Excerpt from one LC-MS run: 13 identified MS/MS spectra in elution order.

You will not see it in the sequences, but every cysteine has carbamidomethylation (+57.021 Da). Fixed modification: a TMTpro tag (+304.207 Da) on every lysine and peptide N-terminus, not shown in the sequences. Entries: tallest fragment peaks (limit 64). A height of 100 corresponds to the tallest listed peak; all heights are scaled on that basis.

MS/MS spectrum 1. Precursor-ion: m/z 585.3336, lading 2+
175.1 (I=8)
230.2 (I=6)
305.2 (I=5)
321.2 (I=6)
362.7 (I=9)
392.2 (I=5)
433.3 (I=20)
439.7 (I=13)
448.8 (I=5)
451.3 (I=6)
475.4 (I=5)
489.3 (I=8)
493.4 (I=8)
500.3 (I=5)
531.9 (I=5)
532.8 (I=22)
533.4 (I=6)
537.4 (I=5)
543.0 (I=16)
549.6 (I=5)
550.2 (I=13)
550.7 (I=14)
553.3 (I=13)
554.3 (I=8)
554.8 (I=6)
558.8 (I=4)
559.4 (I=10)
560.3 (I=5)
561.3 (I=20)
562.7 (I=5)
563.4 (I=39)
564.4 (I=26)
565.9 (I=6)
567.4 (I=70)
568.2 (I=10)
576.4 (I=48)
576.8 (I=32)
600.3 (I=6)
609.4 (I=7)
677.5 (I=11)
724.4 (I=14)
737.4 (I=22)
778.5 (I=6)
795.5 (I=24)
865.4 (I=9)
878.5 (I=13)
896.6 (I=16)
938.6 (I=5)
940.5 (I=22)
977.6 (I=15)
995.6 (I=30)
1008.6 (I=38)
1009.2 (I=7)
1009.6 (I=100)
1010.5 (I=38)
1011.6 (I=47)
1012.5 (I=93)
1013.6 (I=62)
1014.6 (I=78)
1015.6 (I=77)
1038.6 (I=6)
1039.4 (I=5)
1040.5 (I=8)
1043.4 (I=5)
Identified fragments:
* 175.1 = y1
* 609.4 = y5
* 305.2 = y5^2
* 737.4 = y6
* 433.3 = b1
* 561.3 = b2
* 724.4 = b3
* 795.5 = b4
* 896.6 = b5
* 995.6 = b6
* 778.5 = b4-NH3
* 878.5 = b5-H2O
* 977.6 = b6-H2O
* 533.4 = a2
* 576.4 = precursor-H2O^2
Assignment: QQYATVR
Conf.: secure, 99%

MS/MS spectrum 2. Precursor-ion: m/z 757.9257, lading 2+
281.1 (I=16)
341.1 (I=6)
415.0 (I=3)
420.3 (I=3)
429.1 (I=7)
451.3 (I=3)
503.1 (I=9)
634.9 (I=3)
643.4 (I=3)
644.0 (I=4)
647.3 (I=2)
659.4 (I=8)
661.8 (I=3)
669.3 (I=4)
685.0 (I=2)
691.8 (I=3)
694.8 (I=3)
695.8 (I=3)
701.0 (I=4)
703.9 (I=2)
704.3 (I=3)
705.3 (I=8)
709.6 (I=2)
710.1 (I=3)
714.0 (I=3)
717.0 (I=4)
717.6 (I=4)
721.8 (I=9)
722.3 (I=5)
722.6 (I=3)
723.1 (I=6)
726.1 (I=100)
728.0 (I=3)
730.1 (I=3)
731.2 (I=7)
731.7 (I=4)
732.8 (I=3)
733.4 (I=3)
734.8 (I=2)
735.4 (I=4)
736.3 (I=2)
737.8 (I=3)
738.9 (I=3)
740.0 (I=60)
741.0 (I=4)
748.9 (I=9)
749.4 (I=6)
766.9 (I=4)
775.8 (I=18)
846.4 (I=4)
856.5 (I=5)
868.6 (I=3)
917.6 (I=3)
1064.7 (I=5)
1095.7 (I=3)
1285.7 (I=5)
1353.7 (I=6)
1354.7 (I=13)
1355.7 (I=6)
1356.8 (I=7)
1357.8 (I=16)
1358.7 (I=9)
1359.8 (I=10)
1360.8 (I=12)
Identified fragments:
* 451.3 = y1
* 669.3 = y3
* 868.6 = y5
* 1095.7 = y7
* 420.3 = b1
* 647.3 = b3
* 846.4 = b5
* 917.6 = b6
* 1064.7 = b7
* 748.9 = precursor-H2O^2
Assignment: DVQAQAM[Oxidation]K
Conf.: probable, 90%

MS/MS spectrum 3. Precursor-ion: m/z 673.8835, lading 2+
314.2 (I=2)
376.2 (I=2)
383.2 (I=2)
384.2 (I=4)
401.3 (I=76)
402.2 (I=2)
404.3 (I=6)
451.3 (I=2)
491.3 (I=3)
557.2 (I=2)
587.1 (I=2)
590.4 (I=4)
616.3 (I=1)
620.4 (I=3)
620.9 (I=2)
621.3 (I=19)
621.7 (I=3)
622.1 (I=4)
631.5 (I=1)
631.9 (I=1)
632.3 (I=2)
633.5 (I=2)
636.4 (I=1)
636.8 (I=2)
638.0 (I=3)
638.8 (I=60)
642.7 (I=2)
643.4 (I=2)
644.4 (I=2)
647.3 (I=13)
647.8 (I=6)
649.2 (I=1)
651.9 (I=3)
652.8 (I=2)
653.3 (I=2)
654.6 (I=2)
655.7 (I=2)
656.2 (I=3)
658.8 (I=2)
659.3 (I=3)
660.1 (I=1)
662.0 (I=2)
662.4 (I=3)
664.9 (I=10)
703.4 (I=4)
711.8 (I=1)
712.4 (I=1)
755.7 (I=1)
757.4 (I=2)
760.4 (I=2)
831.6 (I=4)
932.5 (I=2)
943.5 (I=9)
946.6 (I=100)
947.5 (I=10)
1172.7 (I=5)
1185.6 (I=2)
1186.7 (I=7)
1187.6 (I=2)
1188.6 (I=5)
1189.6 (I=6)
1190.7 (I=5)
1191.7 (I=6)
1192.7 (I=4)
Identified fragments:
* 401.3 = y3
* 757.4 = y7
* 943.5 = y9
* 404.3 = b1
* 491.3 = b2
* 590.4 = b3
* 703.4 = b4
* 760.4 = b5
* 831.6 = b6
* 946.6 = b7
* 1172.7 = b9
* 383.2 = y3-H2O
* 384.2 = y3-NH3
* 664.9 = precursor-H2O^2
* 402.2 = y3 isotope
* 947.5 = b7 isotope
Assignment: VSVLGADPER
Conf.: secure, 99%

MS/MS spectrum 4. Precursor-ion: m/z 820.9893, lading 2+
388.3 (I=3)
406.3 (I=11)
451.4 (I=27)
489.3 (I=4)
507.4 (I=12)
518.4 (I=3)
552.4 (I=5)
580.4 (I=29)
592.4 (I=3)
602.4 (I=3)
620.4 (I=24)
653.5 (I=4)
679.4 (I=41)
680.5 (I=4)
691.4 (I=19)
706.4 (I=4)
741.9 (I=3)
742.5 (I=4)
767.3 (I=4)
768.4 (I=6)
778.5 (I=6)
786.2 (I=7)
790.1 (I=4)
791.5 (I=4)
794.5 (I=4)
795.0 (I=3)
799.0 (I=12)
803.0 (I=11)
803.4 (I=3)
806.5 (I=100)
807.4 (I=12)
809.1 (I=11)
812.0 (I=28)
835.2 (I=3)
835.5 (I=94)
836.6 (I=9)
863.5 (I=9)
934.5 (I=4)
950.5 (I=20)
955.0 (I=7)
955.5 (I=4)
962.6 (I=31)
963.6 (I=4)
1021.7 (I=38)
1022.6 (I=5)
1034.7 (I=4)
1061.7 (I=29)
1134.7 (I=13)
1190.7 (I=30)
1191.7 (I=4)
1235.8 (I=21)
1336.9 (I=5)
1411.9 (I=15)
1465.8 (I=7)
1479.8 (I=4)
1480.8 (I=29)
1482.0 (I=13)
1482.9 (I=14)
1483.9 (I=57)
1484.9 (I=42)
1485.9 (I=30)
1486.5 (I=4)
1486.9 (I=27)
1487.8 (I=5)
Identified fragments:
* 451.4 = y1
* 580.4 = y2
* 679.4 = y3
* 778.5 = y4
* 835.5 = y5
* 950.5 = y6
* 1021.7 = y7
* 1134.7 = y8
* 1235.8 = y9
* 406.3 = b1
* 507.4 = b2
* 620.4 = b3
* 691.4 = b4
* 806.5 = b5
* 863.5 = b6
* 962.6 = b7
* 1061.7 = b8
* 1190.7 = b9
* 489.3 = b2-H2O
* 602.4 = b3-H2O
* 592.4 = a3
* 812.0 = precursor-H2O^2
* 680.5 = y3 isotope
* 807.4 = b5 isotope
* 836.6 = y5 isotope
* 963.6 = b7 isotope
* 1022.6 = y7 isotope
* 1191.7 = b9 isotope
Assignment: TTIADGVVEK
Conf.: secure, 99%

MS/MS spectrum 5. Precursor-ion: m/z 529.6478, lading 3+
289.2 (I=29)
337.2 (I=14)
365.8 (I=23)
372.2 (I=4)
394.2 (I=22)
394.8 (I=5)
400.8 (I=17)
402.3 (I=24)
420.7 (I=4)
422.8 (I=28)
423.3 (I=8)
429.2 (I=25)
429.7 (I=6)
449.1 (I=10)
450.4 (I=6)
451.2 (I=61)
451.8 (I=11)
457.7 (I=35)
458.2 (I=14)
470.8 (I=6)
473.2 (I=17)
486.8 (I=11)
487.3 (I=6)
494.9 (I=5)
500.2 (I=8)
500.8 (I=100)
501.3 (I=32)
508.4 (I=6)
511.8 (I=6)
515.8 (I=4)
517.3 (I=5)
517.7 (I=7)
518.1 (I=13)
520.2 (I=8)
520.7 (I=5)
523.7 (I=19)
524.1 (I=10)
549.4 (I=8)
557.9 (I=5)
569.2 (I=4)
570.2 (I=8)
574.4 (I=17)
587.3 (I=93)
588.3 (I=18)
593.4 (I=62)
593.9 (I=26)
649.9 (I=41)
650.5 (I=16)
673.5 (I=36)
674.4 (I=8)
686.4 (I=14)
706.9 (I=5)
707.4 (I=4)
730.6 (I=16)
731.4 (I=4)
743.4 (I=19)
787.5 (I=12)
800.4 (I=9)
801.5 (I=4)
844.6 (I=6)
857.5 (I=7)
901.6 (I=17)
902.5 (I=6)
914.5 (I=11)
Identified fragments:
* 289.2 = y2
* 402.3 = y3
* 473.2 = y4
* 587.3 = y5
* 686.4 = y6
* 743.4 = y7
* 372.2 = y7^2
* 800.4 = y8
* 400.8 = y8^2
* 857.5 = y9
* 429.2 = y9^2
* 914.5 = y10
* 457.7 = y10^2
* 517.3 = b2
* 574.4 = b3
* 673.5 = b4
* 730.6 = b5
* 787.5 = b6
* 844.6 = b7
* 422.8 = b7^2
* 901.6 = b8
* 451.2 = b8^2
* 500.8 = b9^2
* 557.9 = b10^2
* 593.4 = b11^2
* 649.9 = b12^2
* 706.9 = b13^2
* 523.7 = precursor-H2O^3
* 588.3 = y5 isotope
* 674.4 = b4 isotope
* 731.4 = b5 isotope
* 801.5 = y8 isotope
* 902.5 = b8 isotope
Assignment: VIGVGGGGVNAINR
Conf.: secure, 99%

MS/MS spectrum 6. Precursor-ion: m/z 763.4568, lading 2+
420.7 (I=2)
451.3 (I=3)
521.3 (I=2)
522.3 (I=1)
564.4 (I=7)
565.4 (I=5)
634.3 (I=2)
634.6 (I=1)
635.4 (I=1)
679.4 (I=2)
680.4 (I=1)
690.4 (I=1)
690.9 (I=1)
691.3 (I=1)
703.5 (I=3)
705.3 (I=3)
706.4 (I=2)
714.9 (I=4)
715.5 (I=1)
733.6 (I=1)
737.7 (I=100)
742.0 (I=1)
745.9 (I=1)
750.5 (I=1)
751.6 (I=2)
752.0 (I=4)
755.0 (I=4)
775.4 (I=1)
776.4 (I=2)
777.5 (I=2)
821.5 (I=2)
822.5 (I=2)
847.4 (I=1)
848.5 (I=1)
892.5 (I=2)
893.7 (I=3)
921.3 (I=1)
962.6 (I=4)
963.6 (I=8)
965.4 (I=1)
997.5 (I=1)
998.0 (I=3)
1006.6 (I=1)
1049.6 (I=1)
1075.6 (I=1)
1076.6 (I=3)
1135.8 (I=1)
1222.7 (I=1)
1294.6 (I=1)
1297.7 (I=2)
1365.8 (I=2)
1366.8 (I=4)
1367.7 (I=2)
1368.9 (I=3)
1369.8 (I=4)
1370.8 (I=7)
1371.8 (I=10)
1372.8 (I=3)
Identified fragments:
* 451.3 = y1
* 564.4 = y2
* 705.3 = b4
* 962.6 = b7
* 706.4 = b4 isotope
Assignment: SELAAADLK
Conf.: probable, 90%

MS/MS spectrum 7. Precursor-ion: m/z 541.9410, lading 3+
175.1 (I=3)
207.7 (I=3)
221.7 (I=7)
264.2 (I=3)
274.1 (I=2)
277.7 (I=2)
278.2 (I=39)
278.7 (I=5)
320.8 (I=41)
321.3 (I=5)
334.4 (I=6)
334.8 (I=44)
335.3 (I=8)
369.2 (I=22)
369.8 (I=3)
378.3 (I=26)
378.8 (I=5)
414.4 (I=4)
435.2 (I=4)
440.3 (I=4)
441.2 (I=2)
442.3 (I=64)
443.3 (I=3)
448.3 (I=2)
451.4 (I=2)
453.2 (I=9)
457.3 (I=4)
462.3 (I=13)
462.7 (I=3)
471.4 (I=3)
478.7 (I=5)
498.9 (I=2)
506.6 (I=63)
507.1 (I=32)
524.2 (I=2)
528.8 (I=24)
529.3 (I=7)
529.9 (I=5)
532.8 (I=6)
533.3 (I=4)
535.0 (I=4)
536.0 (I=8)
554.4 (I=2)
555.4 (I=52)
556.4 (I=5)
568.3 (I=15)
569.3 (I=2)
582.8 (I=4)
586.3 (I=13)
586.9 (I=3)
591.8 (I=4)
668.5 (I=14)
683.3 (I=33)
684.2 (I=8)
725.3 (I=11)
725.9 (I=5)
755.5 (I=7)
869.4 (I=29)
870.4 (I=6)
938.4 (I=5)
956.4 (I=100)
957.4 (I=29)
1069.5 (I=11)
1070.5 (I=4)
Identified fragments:
* 175.1 = y1
* 453.2 = y3
* 568.3 = y4
* 683.3 = y5
* 869.4 = y6
* 956.4 = y7
* 478.7 = y7^2
* 1069.5 = y8
* 591.8 = y9^2
* 442.3 = b1
* 221.7 = b1^2
* 555.4 = b2
* 278.2 = b2^2
* 668.5 = b3
* 334.8 = b3^2
* 755.5 = b4
* 378.3 = b4^2
* 471.4 = b5^2
* 528.8 = b6^2
* 586.3 = b7^2
* 725.3 = b9^2
* 938.4 = y7-H2O
* 369.2 = b4-H2O^2
* 462.3 = b5-H2O^2
* 414.4 = a1
* 536.0 = precursor-H2O^3
* 443.3 = b1 isotope
* 556.4 = b2 isotope
* 569.3 = y4 isotope
* 684.2 = y5 isotope
* 870.4 = y6 isotope
* 957.4 = y7 isotope
* 1070.5 = y8 isotope
Assignment: HLISWDDYDR
Conf.: secure, 99%

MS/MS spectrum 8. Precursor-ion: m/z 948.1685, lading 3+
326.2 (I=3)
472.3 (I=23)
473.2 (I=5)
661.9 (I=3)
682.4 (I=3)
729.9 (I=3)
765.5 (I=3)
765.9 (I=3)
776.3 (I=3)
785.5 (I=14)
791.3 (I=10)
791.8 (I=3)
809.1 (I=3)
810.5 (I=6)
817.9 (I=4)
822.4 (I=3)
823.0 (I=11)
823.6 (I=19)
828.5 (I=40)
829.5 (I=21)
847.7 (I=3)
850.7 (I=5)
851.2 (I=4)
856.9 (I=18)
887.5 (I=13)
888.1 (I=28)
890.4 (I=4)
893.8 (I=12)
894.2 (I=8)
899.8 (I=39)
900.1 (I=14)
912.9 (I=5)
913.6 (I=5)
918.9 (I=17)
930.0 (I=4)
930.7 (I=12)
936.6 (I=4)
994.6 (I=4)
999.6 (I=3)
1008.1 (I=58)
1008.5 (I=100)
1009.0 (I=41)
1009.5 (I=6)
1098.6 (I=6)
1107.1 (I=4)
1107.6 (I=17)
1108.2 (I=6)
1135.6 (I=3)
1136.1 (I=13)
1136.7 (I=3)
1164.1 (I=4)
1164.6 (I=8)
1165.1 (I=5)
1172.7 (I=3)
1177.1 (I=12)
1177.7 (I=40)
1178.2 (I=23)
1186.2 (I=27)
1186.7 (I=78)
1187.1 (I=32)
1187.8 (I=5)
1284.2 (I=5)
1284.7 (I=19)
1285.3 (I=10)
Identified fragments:
* 472.3 = y5
* 828.5 = y9
* 822.4 = b4
* 765.5 = b11^2
* 823.0 = b12^2
* 887.5 = b13^2
* 1008.5 = b15^2
* 1107.1 = b17^2
* 1136.1 = b18^2
* 1186.2 = b19^2
* 791.3 = b19^3
* 1284.2 = b21^2
* 856.9 = b21^3
* 899.8 = b22^3
* 810.5 = y9-H2O
* 1177.1 = b19-H2O^2
* 473.2 = y5 isotope
* 829.5 = y9 isotope
Assignment: RVVYLVTGEHADEIQPTGTPVEGA
Conf.: probable, 90%

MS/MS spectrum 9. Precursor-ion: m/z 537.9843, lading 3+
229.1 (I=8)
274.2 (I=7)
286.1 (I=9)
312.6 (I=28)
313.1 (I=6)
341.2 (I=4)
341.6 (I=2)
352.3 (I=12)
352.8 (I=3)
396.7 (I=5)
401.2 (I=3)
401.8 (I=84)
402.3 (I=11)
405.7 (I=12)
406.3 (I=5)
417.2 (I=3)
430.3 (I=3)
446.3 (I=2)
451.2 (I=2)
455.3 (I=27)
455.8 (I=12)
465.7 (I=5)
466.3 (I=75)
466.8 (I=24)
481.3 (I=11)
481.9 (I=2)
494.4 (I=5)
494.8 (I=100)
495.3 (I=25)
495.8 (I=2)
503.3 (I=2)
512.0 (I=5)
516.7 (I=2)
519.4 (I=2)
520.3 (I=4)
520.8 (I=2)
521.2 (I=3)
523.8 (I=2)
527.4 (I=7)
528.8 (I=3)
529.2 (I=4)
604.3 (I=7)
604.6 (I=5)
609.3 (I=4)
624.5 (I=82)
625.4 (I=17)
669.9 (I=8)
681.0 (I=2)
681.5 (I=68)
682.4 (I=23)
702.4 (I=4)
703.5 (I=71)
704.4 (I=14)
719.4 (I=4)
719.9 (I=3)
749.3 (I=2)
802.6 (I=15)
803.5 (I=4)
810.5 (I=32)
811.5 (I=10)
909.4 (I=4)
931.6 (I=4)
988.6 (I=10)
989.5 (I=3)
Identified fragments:
* 274.2 = y2
* 430.3 = y4
* 527.4 = y5
* 624.5 = y6
* 312.6 = y6^2
* 681.5 = y7
* 341.2 = y7^2
* 810.5 = y8
* 405.7 = y8^2
* 455.3 = y9^2
* 703.5 = b4
* 352.3 = b4^2
* 802.6 = b5
* 401.8 = b5^2
* 931.6 = b6
* 466.3 = b6^2
* 988.6 = b7
* 494.8 = b7^2
* 669.9 = b11^2
* 625.4 = y6 isotope
* 682.4 = y7 isotope
* 704.4 = b4 isotope
* 803.5 = b5 isotope
* 811.5 = y8 isotope
* 989.5 = b7 isotope
Assignment: ADLVVEGPPGVVR
Conf.: secure, 99%

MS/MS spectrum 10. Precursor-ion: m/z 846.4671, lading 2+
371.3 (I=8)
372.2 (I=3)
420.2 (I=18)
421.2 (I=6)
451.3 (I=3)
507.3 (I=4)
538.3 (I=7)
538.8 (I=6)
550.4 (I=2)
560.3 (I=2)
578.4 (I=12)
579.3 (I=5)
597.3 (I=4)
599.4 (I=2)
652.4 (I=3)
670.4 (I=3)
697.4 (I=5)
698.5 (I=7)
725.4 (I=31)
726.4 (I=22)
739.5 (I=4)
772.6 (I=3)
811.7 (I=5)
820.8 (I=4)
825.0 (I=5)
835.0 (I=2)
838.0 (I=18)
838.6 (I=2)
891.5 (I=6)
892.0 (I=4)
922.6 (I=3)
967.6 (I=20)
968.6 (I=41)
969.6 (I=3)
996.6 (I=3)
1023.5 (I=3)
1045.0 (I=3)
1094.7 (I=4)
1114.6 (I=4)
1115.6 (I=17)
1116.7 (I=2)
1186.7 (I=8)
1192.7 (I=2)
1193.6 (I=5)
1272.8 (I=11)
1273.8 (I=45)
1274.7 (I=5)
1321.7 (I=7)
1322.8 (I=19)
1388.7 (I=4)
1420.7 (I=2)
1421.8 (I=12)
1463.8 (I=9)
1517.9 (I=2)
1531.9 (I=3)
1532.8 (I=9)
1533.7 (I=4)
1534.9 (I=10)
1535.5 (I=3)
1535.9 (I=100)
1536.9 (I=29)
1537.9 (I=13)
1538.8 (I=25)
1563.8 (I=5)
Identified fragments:
* 371.3 = y3
* 599.4 = y5
* 670.4 = y6
* 967.6 = y9
* 1114.6 = y10
* 1272.8 = y12
* 420.2 = b1
* 507.3 = b2
* 578.4 = b3
* 725.4 = b4
* 1192.7 = b9
* 1321.7 = b10
* 1420.7 = b11
* 1517.9 = b12
* 652.4 = y6-H2O
* 560.3 = b3-H2O
* 550.4 = a3
* 697.4 = a4
* 421.2 = b1 isotope
* 579.3 = b3 isotope
Assignment: DSAFPVTAVEVPR
Conf.: secure, 99%

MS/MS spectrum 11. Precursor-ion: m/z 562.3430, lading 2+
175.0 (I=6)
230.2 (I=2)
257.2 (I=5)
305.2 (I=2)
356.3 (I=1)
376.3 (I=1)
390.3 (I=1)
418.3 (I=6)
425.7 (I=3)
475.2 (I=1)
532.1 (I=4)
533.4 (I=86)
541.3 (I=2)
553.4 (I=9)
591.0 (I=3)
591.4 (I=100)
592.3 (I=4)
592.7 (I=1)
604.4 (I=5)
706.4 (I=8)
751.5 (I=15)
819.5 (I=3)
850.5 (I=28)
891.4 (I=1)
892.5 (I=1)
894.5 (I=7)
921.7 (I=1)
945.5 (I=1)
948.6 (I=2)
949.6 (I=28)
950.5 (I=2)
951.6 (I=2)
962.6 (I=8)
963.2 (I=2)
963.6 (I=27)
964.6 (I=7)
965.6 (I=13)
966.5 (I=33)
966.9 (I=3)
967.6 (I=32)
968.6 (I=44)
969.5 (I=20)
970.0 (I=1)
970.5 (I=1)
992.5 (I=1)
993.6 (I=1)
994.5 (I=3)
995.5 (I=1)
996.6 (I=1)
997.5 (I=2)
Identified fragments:
* 175.0 = y1
* 591.4 = y5
* 706.4 = y6
* 418.3 = b1
* 533.4 = b2
* 604.4 = b3
* 751.5 = b4
* 850.5 = b5
* 949.6 = b6
* 257.2 = y2-NH3
* 553.4 = precursor-H2O^2
* 592.3 = y5 isotope
* 950.5 = b6 isotope
Assignment: LDAFVVR
Conf.: secure, 99%

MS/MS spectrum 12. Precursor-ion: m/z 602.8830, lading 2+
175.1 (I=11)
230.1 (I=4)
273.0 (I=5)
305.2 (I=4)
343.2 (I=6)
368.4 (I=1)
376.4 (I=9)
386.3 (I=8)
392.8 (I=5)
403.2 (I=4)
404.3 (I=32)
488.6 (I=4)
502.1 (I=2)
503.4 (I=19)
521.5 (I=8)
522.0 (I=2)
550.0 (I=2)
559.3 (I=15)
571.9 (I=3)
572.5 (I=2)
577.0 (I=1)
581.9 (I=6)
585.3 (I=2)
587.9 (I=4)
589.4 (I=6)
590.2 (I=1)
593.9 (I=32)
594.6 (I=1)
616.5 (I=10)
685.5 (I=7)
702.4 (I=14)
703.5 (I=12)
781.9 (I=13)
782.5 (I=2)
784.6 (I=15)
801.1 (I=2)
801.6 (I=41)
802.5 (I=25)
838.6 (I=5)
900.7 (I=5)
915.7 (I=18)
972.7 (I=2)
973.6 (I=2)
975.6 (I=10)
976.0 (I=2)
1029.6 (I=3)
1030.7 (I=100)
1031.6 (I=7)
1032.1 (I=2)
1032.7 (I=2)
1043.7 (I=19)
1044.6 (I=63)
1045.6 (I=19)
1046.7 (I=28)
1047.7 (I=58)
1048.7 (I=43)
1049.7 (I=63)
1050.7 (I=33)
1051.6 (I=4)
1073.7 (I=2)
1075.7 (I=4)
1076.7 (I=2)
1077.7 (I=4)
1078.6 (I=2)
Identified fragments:
* 175.1 = y1
* 403.2 = y3
* 589.4 = y5
* 702.4 = y6
* 801.6 = y7
* 404.3 = b1
* 503.4 = b2
* 616.5 = b3
* 703.5 = b4
* 915.7 = b6
* 1030.7 = b7
* 386.3 = y3-NH3
* 685.5 = b4-H2O
* 784.6 = b5-H2O
* 376.4 = a1
* 593.9 = precursor-H2O^2
* 1031.6 = b7 isotope
Assignment: VVLSVLDR
Conf.: secure, 99%

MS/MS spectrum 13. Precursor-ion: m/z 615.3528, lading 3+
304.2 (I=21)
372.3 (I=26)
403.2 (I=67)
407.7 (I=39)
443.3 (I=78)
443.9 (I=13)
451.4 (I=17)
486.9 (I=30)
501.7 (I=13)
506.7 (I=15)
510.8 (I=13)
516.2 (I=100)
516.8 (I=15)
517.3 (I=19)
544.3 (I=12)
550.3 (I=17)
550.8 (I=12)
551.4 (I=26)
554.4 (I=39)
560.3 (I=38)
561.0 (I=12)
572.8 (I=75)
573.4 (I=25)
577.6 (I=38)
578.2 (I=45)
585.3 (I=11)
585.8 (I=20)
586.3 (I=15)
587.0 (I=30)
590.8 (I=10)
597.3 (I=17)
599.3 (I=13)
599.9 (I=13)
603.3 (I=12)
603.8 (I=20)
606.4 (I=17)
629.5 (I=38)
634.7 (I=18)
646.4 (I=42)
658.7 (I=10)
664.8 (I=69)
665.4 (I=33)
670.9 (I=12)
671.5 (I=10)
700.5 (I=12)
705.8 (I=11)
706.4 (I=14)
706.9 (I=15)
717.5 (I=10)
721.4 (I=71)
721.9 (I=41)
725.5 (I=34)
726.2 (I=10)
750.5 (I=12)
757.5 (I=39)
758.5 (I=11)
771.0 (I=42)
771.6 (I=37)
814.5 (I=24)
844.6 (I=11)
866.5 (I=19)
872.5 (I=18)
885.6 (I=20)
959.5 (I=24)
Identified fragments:
* 304.2 = y2
* 403.2 = y3
* 629.5 = y5
* 700.5 = y6
* 757.5 = y7
* 872.5 = y8
* 959.5 = y9
* 551.4 = y11^2
* 646.4 = b3
* 814.5 = b5
* 885.6 = b6
* 486.9 = b7^2
* 544.3 = b8^2
* 572.8 = b9^2
* 664.8 = b11^2
* 721.4 = b12^2
* 771.0 = b13^2
* 725.5 = b4-H2O
* 516.2 = y4 or y10^2
* 758.5 = y7 isotope
Assignment: LLDPAASDGALLVER
Conf.: secure, 99%

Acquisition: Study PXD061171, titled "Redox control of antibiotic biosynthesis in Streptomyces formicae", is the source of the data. The sample originates from Streptomyces formicae. Recorded for this sample: material: whole-cell biomass; medium: SFM agar; time: 5 days growth. Enzyme: trypsin. Instrument: Orbitrap Eclipse, CID. Fragment tolerance: 0.5 m/z.